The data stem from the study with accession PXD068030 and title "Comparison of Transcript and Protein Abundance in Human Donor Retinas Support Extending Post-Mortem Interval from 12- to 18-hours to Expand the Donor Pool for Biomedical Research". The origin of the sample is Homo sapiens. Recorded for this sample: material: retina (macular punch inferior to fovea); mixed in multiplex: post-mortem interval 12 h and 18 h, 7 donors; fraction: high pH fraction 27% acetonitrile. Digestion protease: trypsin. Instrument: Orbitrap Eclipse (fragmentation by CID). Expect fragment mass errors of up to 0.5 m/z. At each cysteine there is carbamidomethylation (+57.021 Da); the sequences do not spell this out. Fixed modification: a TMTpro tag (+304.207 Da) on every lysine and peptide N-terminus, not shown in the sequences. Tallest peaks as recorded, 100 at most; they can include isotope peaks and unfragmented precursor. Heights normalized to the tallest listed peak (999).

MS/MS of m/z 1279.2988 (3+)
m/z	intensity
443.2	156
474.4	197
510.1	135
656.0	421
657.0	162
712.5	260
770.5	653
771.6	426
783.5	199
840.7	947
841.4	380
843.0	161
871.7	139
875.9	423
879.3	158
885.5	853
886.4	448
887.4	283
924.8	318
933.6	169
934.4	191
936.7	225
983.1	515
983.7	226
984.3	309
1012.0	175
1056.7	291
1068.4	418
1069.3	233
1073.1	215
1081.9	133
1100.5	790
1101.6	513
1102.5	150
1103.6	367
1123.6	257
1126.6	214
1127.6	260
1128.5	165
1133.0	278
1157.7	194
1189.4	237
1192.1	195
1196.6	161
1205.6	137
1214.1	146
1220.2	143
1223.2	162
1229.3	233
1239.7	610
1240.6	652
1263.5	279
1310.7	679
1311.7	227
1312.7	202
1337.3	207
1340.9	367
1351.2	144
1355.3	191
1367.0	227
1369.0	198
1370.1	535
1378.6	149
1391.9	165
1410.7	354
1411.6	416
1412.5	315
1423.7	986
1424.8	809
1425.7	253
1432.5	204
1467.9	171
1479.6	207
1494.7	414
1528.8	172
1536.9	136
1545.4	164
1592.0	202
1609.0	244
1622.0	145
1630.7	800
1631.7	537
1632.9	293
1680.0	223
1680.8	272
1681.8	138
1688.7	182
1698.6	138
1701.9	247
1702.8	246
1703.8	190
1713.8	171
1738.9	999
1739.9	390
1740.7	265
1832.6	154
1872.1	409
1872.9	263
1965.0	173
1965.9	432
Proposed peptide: FDTEEEAIAIANAADVGLAGYFYSQDPAQIWR, 0.99
PTMs: only the fixed ones; Molecular formula: C168[13C]7H256N40[15N]2O55; Monoisotopic mass: 3834.8702 Da; Precursor mass error: +1.1 ppm; Explained intensity: 43%; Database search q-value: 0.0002; Measured neutral mass: 3834.875 Da
Peak assignments: 1423.7: b10, 885.5: y7, 1424.8: b10 isotope, 1630.7: y13, 1100.5: y9, 1310.7: b9, 770.5: y6, 1239.7: b8, 1631.7: y13 isotope, 983.1: b16++, 1101.6: y9 isotope, 886.4: y7 isotope, 1068.4: b18++, 1494.7: b11, 1872.1: y16, 1103.6: b19++, 1410.7: y11, 1263.5: y10 or y23++, 1680.8: b13 isotope, 1872.9: y16 isotope, 1701.9: y14, 1702.8: y14 isotope, 1609.0: b12 or b28-H2O++, 1311.7: b9 isotope, 936.7: y16++, 1680.0: b13, 1126.6: b7, 1369.0: b23++, 474.4: y3, 1965.0: b16, 1214.1: b21++